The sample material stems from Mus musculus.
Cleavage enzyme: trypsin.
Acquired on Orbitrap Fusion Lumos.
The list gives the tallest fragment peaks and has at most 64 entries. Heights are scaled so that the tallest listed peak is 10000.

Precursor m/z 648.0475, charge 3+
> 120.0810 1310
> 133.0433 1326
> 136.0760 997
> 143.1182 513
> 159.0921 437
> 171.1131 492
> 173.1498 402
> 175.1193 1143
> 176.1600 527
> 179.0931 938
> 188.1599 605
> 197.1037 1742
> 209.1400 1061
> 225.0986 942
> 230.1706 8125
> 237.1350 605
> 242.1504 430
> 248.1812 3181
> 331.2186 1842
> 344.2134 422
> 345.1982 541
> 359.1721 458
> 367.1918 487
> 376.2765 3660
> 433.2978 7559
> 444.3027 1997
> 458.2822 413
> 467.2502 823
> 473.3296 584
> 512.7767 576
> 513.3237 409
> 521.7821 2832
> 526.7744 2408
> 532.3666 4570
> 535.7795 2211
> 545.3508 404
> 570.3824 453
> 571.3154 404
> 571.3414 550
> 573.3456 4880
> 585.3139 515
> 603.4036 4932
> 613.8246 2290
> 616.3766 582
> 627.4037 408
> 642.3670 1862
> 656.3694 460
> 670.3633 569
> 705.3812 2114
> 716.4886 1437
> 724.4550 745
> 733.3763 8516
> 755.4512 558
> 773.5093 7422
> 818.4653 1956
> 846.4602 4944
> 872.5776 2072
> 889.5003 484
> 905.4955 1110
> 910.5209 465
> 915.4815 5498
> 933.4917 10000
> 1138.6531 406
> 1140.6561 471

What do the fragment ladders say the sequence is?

For precursor m/z 648.0475 and charge 3+: neutral mass 1941.121 Da.

y ladder, starting at 19.018 for water plus a proton, read from the C-terminus:
y1 376.2765: +357.2587 = K(+229.16)
y2 433.2978: +57.0213 = G
y3 532.3666: +99.0688 = V
y4 603.4036: +71.0370 = A
y5 716.4886: +113.0850 = L/I
y6 773.5093: +57.0207 = G
y7 872.5776: +99.0683 = V
Taking the last y ion from MH+ leaves 1069.55 = an unresolved gap

In the b series, reading runs from the N-terminus and begins at a proton (1.007):
b1 331.2186: +330.2113 = T with the terminal +229.16
b2 444.3027: +113.0841 = L/I
b3 573.3456: +129.0429 = E
b4 733.3763: +160.0307 = C(+57.02)
b5 846.4602: +113.0839 = L/I
b6 933.4917: +87.0315 = S

Across the two ladders, b 933.4917 to the complement of y 872.5776: 137.07 = H

The peptide matched here is [TMT6plex]-TIEC[Carbamidomethyl]ISHVGLAVGK[TMT6plex]; its mass is calculated as 1941.112 Da. Note that the steps do not separate L from I.

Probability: 0.99
Assigned peaks:
376.2765  y1
433.2978  y2
532.3666  y3
603.4036  y4
716.4886  y5
773.5093  y6
872.5776  y7
331.2186  b1
444.3027  b2
573.3456  b3
733.3763  b4
846.4602  b5
933.4917  b6
535.7795  b7^2
585.3139  b8^2
613.8246  b9^2
670.3633  b10^2
915.4815  b6-H2O
526.7744  b7-H2O^2
545.3508  a3
705.3812  a4
818.4653  a5
905.4955  a6
642.3670  prec-NH3^3
143.1182  int(GL-CO)
171.1131  int(GL)
197.1037  int(SH-CO)
209.1400  int(HV-CO)
225.0986  int(SH)
237.1350  int(HV)
242.1504  int(GLA)
133.0433  Imm-C(cam)
230.1706  intact tag